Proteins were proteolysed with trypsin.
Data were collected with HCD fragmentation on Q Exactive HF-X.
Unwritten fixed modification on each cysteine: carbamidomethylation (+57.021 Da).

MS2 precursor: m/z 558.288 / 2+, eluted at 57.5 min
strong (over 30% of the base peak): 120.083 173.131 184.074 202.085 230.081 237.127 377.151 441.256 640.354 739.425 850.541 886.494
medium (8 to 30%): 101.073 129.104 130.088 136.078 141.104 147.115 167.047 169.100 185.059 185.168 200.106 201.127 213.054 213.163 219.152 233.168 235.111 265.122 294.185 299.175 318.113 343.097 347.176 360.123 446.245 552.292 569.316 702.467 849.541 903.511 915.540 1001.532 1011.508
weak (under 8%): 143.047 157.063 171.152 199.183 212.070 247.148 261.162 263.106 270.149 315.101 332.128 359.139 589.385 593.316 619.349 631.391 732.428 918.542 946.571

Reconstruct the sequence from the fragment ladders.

Precursor m/z 558.288, charge 2+, neutral mass 1114.561 Da.

y-ion series, C-terminus onward, starting at 19.018 (water plus a proton):
y1 147.115: +128.097 = K
y2 294.185: +147.070 = F
y3 441.256: +147.071 = F
y4 569.316: +128.060 = Q
y5 640.354: +71.038 = A
y6 739.425: +99.071 = V
y7 886.494: +147.069 = F
y8 1001.532: +115.038 = D
From the last y ion to the intact peptide (MH+): 114.04 = N

The b series is read from the N-terminus and starts from a proton (1.007):
b2 230.081: +229.074 = a gap (could be D + N, in either order)
b3 377.151: +147.070 = F

matched_peptide = NDFVAQFFK; calculated_mass = 1114.545 Da.

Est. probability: 99%
Ion assignments:
147.115 y1
294.185 y2
441.256 y3
569.316 y4
640.354 y5
739.425 y6
886.494 y7
1001.532 y8
230.081 b2
377.151 b3
129.104 y1-18
130.088 y1-17
552.292 y4-17
212.070 b2-18
213.054 b2-17
359.139 b3-18
360.123 b3-17
202.085 a2
200.106 internal AQ
219.152 internal FV-28
235.111 internal DF-28
247.148 internal FV
263.106 internal DF
299.175 internal VAQ
347.176 internal AQF
446.245 internal FVAQ
101.073 immonium Q
120.083 immonium F